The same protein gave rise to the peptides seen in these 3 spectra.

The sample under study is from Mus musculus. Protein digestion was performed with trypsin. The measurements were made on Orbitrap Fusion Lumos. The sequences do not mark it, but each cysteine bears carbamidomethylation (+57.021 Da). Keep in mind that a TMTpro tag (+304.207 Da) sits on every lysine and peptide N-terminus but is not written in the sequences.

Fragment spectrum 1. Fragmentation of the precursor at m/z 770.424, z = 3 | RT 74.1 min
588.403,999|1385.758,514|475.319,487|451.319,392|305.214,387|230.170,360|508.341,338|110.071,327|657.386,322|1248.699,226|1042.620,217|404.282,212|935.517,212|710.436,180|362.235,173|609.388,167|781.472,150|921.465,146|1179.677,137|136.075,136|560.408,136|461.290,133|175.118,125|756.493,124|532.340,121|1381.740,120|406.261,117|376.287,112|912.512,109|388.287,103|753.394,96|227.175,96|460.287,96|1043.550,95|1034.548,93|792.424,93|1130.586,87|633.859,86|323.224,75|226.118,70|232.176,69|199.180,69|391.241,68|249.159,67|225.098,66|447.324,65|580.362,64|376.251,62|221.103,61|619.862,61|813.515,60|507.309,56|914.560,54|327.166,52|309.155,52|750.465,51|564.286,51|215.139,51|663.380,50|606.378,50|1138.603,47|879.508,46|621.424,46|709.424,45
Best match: GLIPAGTQHSMMATTGK
Confidence: 0.99
Explained peaks:
588.403,999 b3|1385.758,514 ?|475.319,487 b2|451.319,392 y1|305.214,387 whole tag|230.170,360 ?|508.341,338 y2|110.071,327 Imm-H|657.386,322 ?|1248.699,226 b10-H2O|1042.620,217 b8|404.282,212 ?|935.517,212 ?|710.436,180 y4|362.235,173 b1|609.388,167 y3|781.472,150 y5|921.465,146 b16-NH3 2+|1179.677,137 b9|136.075,136 ?|560.408,136 a3|461.290,133 ?|175.118,125 ?|756.493,124 b5|532.340,121 ?|1381.740,120 ?|406.261,117 ?|376.287,112 ?|912.512,109 y6|388.287,103 ?|753.394,96 ?|227.175,96 int LI|460.287,96 ?|1043.550,95 y7|1034.548,93 ?|792.424,93 ?|1130.586,87 y8|633.859,86 b10 2+|323.224,75 ?|226.118,70 int PAG|232.176,69 ?|199.180,69 int LI-CO|391.241,68 y5 2+|249.159,67 ?|225.098,66 int HS|447.324,65 a2|580.362,64 ?|376.251,62 ?|221.103,61 ?|619.862,61 ?|813.515,60 b6|507.309,56 ?|914.560,54 b7|327.166,52 int PAGT|309.155,52 ?|750.465,51 ?|564.286,51 ?|215.139,51 ?|663.380,50 ?|606.378,50 ?|1138.603,47 ?|879.508,46 ?|621.424,46 ?|709.424,45 ?

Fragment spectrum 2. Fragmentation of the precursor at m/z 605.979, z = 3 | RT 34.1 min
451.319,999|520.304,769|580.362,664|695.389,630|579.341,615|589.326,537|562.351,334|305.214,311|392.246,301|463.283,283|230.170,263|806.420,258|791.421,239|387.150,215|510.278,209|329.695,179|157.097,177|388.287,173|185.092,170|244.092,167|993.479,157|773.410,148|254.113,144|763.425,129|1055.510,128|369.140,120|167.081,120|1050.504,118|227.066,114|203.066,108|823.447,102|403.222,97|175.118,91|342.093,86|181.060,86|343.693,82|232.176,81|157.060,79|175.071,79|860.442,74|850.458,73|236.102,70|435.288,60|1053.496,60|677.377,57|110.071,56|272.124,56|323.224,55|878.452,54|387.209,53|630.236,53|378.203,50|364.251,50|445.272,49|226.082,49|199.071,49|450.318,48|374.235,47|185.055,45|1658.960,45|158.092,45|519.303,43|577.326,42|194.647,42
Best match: SAGSPSSDQDEK
Confidence: 0.99
Explained peaks:
451.319,999 y1|520.304,769 b3|580.362,664 y2|695.389,630 y3|579.341,615 ?|589.326,537 b4-H2O|562.351,334 y2-H2O|305.214,311 whole tag|392.246,301 b1|463.283,283 b2|230.170,263 ?|806.420,258 y4-NH3|791.421,239 b6|387.150,215 int PSSD|510.278,209 ?|329.695,179 ?|157.097,177 int SP-CO|388.287,173 ?|185.092,170 int SP|244.092,167 int DQ|993.479,157 b8|773.410,148 b6-H2O|254.113,144 int SPS-H2O|763.425,129 a6|1055.510,128 ?|369.140,120 ?|167.081,120 int SP-H2O|1050.504,118 ?|227.066,114 ?|203.066,108 int SD|823.447,102 y4|403.222,97 y4-H2O 2+|175.118,91 ?|342.093,86 ?|181.060,86 ?|343.693,82 ?|232.176,81 ?|157.060,79 int SS-H2O|175.071,79 int SS|860.442,74 b7-H2O|850.458,73 a7|236.102,70 ?|435.288,60 a2|1053.496,60 ?|677.377,57 y3-H2O|110.071,56 ?|272.124,56 int SPS|323.224,55 ?|878.452,54 b7|387.209,53 ?|630.236,53 int PSSDQD|378.203,50 ?|364.251,50 a1|445.272,49 b2-H2O|226.082,49 ?|199.071,49 ?|450.318,48 ?|374.235,47 ?|185.055,45 int SD-H2O|1658.960,45 ?|158.092,45 ?|519.303,43 ?|577.326,42 ?|194.647,42 ?

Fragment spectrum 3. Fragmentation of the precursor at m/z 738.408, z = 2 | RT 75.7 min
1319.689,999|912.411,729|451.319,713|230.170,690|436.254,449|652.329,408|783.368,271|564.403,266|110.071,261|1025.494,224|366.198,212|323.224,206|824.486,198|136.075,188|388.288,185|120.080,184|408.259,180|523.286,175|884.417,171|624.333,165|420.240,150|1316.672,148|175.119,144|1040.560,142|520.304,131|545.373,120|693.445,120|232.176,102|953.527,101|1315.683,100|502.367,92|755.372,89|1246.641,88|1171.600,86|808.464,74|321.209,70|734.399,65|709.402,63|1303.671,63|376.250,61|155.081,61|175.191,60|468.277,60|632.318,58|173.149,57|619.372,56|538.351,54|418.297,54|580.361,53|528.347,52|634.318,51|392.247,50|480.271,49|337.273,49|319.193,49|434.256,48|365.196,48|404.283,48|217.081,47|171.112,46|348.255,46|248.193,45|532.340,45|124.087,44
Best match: MSEMELK
Confidence: 0.99
Explained peaks:
1319.689,999 ?|912.411,729 b5|451.319,713 y1|230.170,690 ?|436.254,449 b1|652.329,408 b3|783.368,271 b4|564.403,266 y2|110.071,261 ?|1025.494,224 b6|366.198,212 ?|323.224,206 ?|824.486,198 y4|136.075,188 ?|388.288,185 ?|120.080,184 ?|408.259,180 a1|523.286,175 b2|884.417,171 a5|624.333,165 a3|420.240,150 ?|1316.672,148 ?|175.119,144 ?|1040.560,142 y6|520.304,131 ?|545.373,120 ?|693.445,120 y3|232.176,102 ?|953.527,101 y5|1315.683,100 ?|502.367,92 ?|755.372,89 a4|1246.641,88 ?|1171.600,86 ?|808.464,74 ?|321.209,70 ?|734.399,65 ?|709.402,63 ?|1303.671,63 ?|376.250,61 ?|155.081,61 ?|175.191,60 ?|468.277,60 ?|632.318,58 ?|173.149,57 ?|619.372,56 ?|538.351,54 ?|418.297,54 ?|580.361,53 ?|528.347,52 ?|634.318,51 b3-H2O|392.247,50 ?|480.271,49 ?|337.273,49 ?|319.193,49 ?|434.256,48 ?|365.196,48 ?|404.283,48 ?|217.081,47 int SE|171.112,46 ?|348.255,46 ?|248.193,45 ?|532.340,45 ?|124.087,44 ?

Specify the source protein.
Protein PRRC2C (Prrc2c, Q3TLH4).